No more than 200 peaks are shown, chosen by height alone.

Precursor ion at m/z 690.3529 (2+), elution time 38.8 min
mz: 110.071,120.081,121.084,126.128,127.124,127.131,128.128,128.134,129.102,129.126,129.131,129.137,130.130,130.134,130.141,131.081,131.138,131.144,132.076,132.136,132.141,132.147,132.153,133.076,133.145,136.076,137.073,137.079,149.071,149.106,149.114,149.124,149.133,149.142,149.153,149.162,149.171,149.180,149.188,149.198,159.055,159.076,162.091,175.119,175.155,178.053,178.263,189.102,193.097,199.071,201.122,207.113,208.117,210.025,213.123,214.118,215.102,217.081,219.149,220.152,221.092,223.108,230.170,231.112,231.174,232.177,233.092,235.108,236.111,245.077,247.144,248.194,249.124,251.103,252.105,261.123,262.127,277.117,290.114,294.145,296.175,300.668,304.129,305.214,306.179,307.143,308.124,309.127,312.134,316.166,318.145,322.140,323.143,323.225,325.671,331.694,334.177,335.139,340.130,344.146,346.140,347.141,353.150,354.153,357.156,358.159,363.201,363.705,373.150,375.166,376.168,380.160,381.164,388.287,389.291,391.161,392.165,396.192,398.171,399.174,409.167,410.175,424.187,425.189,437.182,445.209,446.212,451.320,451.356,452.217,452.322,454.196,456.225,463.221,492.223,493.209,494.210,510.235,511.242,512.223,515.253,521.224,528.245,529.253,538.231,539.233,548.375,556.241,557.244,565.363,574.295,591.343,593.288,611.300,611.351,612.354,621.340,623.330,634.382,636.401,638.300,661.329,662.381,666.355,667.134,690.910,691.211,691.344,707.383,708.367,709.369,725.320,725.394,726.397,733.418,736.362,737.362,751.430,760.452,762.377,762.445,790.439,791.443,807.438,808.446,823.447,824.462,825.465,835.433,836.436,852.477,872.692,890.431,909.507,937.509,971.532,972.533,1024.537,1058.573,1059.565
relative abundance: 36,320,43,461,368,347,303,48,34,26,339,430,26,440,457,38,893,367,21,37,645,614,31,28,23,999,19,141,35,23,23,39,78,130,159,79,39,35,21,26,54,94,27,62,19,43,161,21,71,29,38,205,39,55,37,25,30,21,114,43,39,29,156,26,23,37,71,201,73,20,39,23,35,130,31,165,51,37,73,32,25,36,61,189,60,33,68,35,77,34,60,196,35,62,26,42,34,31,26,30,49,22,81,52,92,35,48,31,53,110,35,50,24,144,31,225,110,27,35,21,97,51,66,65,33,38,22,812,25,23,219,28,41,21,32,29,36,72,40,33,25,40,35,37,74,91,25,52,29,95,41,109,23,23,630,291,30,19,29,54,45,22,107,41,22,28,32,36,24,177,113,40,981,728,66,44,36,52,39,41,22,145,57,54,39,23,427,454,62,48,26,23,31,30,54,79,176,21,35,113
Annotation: 451.320 = y1+ +K(+304.21) | 611.351 = y2+ +C(+57.02) | 725.394 = y3+ +N | 824.462 = y4+ +V | 971.532 = y5+ +F | 1058.573 = y6+ +S | 159.076 = b2+ +TG | 322.140 = b3+ +Y | 409.167 = b4+ +S | 556.241 = b5+ +F | 707.383 = y3-H2O+ | 708.367 = y3-NH3+ | 807.438 = y4-NH3+ | 304.129 = b3-H2O+ | 391.161 = b4-H2O+ | 538.231 = b5-H2O+ | 294.145 = a3+ | 528.245 = a5+ | 193.097 = internal GY-CO | 207.113 = internal SF-CO | 214.118 = internal VN | 219.149 = internal FV-CO | 221.092 = internal GY | 223.108 = internal YS-CO | 233.092 = internal YS-H2O | 235.108 = internal SF | 247.144 = internal FV | 251.103 = internal YS | 290.114 = internal GYS-H2O | 308.124 = internal GYS | 316.166 = internal SFV-H2O | 334.177 = internal SFV | 380.160 = internal YSF-H2O | 398.171 = internal YSF | 120.081 = F immonium | 136.076 = Y immonium | 305.214 = whole tag | 126.128 = reporter | 127.124 = reporter | 127.131 = reporter | 128.128 = reporter | 128.134 = reporter | 129.126 = reporter | 129.131 = reporter | 129.137 = reporter | 130.130 = reporter | 130.134 = reporter | 130.141 = reporter | 131.138 = reporter | 131.144 = reporter | 132.136 = reporter | 132.141 = reporter | 132.147 = reporter | 132.153 = reporter | 133.145 = reporter | 121.084 = F immonium iso1 | 137.079 = Y immonium iso1 | 208.117 = internal SF-CO iso1 | 220.152 = internal FV-CO iso1 | 236.111 = internal SF iso1 | 252.105 = internal YS iso1 | 323.143 = b3+ iso1 | 381.164 = internal YSF-H2O iso1 | 392.165 = b4-H2O+ iso1 | 452.322 = y1+ iso1 | 557.244 = b5+ iso1 | 612.354 = y2+ iso1 | 709.369 = y3-NH3+ iso1 | 726.397 = y3+ iso1 | 808.446 = y4-NH3+ iso1 | 825.465 = y4+ iso1
ID: TGYSFVNC(+57.02)K(+304.21)
Confidence: 0.99
Lower-ranked matches: -
Chemical formula: C55[13C]7H95N13[15N]2O18S | Bond coverage: 7 of 8 | Protein match: Elongation factor Ts, mitochondrial (Tsfm, Q9CZR8) | Location: 56-64 | Order not shown by the fragments: T1-G2

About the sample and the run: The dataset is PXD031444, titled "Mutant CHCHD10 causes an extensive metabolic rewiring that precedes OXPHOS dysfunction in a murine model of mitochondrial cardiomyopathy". This sample is of Mus musculus origin. Enzymatic digestion was performed using trypsin. MS2 spectra: HCD, acquired on Orbitrap Fusion Lumos.